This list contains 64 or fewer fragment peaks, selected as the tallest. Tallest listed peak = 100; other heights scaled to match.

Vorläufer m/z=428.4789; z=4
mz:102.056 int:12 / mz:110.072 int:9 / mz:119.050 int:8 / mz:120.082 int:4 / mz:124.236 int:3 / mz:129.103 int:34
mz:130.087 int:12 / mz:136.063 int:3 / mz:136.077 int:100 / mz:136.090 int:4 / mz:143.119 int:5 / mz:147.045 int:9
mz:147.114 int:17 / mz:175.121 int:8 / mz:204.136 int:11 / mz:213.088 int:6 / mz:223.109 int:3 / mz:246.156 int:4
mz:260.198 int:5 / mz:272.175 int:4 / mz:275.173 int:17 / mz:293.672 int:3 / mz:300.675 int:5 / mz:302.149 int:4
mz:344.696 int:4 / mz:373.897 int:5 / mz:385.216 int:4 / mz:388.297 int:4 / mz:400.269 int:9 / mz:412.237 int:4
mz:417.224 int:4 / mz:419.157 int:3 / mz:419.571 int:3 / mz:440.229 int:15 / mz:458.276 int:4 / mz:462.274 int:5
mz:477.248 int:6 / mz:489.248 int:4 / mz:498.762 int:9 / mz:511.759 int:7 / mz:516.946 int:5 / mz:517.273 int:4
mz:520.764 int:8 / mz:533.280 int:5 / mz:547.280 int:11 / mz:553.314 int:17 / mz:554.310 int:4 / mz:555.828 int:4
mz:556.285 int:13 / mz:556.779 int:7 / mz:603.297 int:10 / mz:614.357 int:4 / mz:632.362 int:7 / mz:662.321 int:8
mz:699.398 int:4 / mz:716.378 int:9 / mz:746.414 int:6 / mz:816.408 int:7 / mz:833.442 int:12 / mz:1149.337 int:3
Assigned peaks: y1 +K 147.114 | y2 +G 204.136 | y3 +A 275.173 | y6^2 +PDI 300.675 | b4 462.274 | b9^2 477.248 | b10^2 +S 520.764 | b11^2 +A 556.285 | b13^2 +PD 662.321 | y1-H2O 129.103 | y1-NH3 130.087 | b8-NH3^2 440.229 | b10-H2O^2 511.759 | b11-H2O^2 547.280 | internal PD 213.088 | imm E 102.056 | imm H 110.072 | imm Y 136.077
Match: KGLYEPAHGSAPDIAGK (99%)
Modifications: none | Monoisotopic mass: 1709.8737 Da | Precursor error: +7.5 ppm | Matched intensity: 56% | Bonds covered: 8 of 16 | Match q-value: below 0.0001 | Protein match: 3-isopropylmalate dehydrogenase (leuB, A0A8S0W8A3) | Protein positions: 269-285 | Measured neutral mass: 1709.886 Da

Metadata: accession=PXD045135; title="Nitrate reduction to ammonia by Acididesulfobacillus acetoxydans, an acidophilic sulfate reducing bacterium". Sample source (organism): Acididesulfobacillus acetoxydans. Conditions of this sample: strain: DSM 29876; material: cells; medium: anoxic basal medium with glycerol and yeast extract; time: mid-exponential phase; treatment: sulfate as electron acceptor (20 mM sulfate). Proteins were digested with trypsin. Instrument: Orbitrap Exploris 480; fragmentation: HCD.